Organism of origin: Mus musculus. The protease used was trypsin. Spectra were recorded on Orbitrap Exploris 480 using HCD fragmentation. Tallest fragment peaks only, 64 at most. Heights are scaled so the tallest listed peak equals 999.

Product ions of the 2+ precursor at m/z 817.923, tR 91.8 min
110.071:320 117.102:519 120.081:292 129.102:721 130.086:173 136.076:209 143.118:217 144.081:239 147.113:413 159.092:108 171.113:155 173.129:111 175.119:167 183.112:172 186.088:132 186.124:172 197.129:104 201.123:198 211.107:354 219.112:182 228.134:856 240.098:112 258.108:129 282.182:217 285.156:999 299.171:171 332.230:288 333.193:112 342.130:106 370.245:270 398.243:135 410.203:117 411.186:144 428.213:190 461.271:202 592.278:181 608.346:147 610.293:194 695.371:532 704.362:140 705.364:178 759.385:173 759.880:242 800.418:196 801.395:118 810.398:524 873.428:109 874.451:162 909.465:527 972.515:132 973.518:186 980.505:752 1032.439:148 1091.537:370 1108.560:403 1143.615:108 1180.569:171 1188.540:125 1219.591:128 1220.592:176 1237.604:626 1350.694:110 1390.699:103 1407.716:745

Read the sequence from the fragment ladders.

The precursor at m/z 817.923 with charge 2+ has a neutral mass of 1633.831 Da.

y ladder (C-terminus first), start = water + proton (19.018):
y1 147.113: +128.095 = K
y3 332.230: +185.117 = a mass that would fit G + K
y4 461.271: +129.041 = E
y5 608.346: +147.075 = F
y6 695.371: +87.025 = S
y7 810.398: +115.027 = D
y8 909.465: +99.067 = V
y9 980.505: +71.040 = A
y10 1108.560: +128.055 = Q
y11 1237.604: +129.044 = E
y12 1350.694: +113.090 = L/I
y13 1407.716: +57.022 = G
Between the last y ion and the whole peptide (MH+): 227.12 = a mass that would fit A + R, or L/I + N, or Q + V

Stepping through the b ions from the N-terminus, beginning from a proton (1.007):
b2 228.134: +227.127 = a mass that would fit A + R, or L/I + N, or Q + V
b3 285.156: +57.022 = G
b4 398.243: +113.087 = L/I

These singly charged ions give only part of the sequence: (227.127 Da)GLEQAVDSFE(185.117 Da)K. Any L could be I.

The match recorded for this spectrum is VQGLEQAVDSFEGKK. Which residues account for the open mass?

VQ accounts for the 227.127 gap (calc. 227.127).
GK accounts for the 185.117 gap (calc. 185.116).
The peptide's calculated mass is 1633.831 Da.

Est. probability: 99%
Assigned peaks: 120.081 F immonium, 129.102 y1-H2O, 130.086 y1-NH3, 143.118 int. GL-CO, 147.113 y1, 171.113 int. GL, 186.088 int. QG, 186.124 int. GK, 211.107 b2-NH3, 228.134 b2, 240.098 int. EQ-H2O, 258.108 int. EQ, 285.156 b3, 299.171 int. QGL, 332.230 y3, 370.245 a4, 398.243 b4, 428.213 int. QGLE, 461.271 y4, 608.346 y5, 610.293 y11-H2O++, 695.371 y6, 704.362 y13++, 759.385 y14-H2O++, 759.880 y14-NH3++, 810.398 y7, 909.465 y8, 980.505 y9, 1091.537 y10-NH3, 1108.560 y10, 1219.591 y11-H2O, 1220.592 y11-NH3, 1237.604 y11, 1350.694 y12, 1390.699 y13-NH3, 1407.716 y13